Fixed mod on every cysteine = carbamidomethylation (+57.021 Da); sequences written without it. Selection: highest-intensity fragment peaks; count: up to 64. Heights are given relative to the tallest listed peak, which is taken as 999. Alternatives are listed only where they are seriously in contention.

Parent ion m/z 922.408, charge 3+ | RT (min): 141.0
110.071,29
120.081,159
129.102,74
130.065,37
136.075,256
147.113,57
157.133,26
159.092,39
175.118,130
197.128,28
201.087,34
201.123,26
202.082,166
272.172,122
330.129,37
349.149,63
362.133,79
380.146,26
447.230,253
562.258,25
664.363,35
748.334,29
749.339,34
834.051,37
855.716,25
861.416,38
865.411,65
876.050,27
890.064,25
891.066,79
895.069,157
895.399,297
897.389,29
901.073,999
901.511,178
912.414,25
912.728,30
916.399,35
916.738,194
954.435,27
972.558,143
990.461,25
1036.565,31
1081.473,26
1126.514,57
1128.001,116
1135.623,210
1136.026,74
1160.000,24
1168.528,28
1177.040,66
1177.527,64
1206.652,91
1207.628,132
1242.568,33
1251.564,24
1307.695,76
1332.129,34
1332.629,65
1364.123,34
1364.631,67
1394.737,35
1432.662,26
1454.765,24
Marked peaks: no assignments
Candidates, best first: no peptide assigned

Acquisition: Recorded for this sample: organism: microbial mat metagenome (Epsilon- and Gammaproteobacteria); material: filamentous microbial biofilm; setting: shallow-water marine gas vent, about 3 m depth; extract: total protein, Laemmli buffer and urea, in-gel trypsin digest; method: label-free nanoLC-MS/MS, C18, Q Exactive HF, data-dependent acquisition. Protease: trypsin.